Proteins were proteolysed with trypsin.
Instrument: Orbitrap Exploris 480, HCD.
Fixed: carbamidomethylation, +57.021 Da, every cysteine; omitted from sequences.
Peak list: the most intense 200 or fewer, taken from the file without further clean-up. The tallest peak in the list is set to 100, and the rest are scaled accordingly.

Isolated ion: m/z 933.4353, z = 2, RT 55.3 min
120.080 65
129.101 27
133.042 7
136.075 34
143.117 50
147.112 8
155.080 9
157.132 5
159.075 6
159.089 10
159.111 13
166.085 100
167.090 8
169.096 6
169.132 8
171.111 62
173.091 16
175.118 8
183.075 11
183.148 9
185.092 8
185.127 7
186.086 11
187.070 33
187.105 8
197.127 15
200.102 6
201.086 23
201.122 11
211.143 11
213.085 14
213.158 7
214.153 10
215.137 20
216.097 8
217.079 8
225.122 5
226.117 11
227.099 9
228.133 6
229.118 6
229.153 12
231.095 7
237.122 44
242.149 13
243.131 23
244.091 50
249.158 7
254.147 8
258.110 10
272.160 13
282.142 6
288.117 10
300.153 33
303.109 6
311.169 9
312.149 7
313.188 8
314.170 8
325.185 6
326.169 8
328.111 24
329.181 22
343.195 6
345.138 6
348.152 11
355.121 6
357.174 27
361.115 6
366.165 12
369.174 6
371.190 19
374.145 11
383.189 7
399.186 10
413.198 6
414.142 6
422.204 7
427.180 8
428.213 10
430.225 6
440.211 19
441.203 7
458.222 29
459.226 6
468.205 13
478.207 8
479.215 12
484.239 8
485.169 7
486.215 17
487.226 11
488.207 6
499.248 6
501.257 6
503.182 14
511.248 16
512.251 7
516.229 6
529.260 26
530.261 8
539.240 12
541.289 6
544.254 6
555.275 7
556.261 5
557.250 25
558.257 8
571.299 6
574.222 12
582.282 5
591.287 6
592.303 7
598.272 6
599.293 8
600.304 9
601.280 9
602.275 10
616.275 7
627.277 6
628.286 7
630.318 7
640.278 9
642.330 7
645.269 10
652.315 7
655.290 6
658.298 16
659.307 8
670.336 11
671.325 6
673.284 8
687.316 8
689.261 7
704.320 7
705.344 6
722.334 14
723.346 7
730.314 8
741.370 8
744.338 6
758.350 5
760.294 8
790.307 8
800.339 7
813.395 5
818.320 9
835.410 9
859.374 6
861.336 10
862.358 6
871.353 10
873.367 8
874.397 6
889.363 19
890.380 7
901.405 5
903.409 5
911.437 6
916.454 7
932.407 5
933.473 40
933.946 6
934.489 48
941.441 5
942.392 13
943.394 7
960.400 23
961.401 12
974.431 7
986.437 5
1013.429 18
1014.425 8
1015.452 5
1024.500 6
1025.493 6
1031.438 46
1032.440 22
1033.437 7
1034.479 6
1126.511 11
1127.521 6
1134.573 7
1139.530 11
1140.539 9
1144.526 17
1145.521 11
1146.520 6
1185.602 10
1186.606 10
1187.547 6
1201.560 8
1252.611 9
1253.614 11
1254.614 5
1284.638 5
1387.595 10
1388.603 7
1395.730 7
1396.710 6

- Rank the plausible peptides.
  #1 GLTDAAECAAAIGEGLEAF (high, 99%)

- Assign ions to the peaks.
  y1 at 166.09, y2 at 237.12, y3 at 366.17, y7 at 722.33, y8 at 835.41, b2 at 171.11, b3 at 272.16, b5 at 458.22, b6 at 529.26, b7 at 658.30, b8 at 818.32, b9 at 889.36, b10 at 960.40, b11 at 1031.44, b12 at 1144.53, b13 at 1201.56, b15 at 1387.60, y3-H2O at 348.15, y7-H2O at 704.32, b3-H2O at 254.15, b4-H2O at 369.17, b5-H2O at 440.21, b6-H2O at 511.25, b7-H2O at 640.28, b9-H2O at 871.35, b10-H2O at 942.39, b11-H2O at 1013.43, b12-H2O at 1126.51, a2 at 143.12, a5 at 430.23, a10 at 932.41, internal AI-CO at 157.13, internal DA-CO at 159.08, internal AE-CO at 173.09, internal AE-H2O at 183.08, internal AI at 185.13, internal DA at 187.07, internal LT-H2O at 197.13, internal AE at 201.09, internal LT at 215.14, internal TD at 217.08, internal LE-H2O at 225.12, internal AIG at 242.15, internal LE at 243.13, internal GEG at 244.09, internal IGE-H2O at 282.14, internal TDA at 288.12, internal IGE at 300.15, internal CAA at 303.11, internal LEA at 314.17, internal IGEG at 357.17, internal AEC at 361.12, internal AIGE at 371.19, internal CAAA at 374.15, imm(F) at 120.08, imm(C(cam)) at 133.04, y1 13C at 167.09, b5 13C at 459.23, b6-H2O 13C at 512.25, b6 13C at 530.26, b7 13C at 659.31, b10-H2O 13C at 943.39, b10 13C at 961.40, b11-H2O 13C at 1014.43, b11 13C at 1032.44, b11 13C2 at 1033.44, b12-H2O 13C at 1127.52, b12 13C at 1145.52, b12 13C2 at 1146.52, b15 13C at 1388.60

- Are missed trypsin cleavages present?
  No missed sites.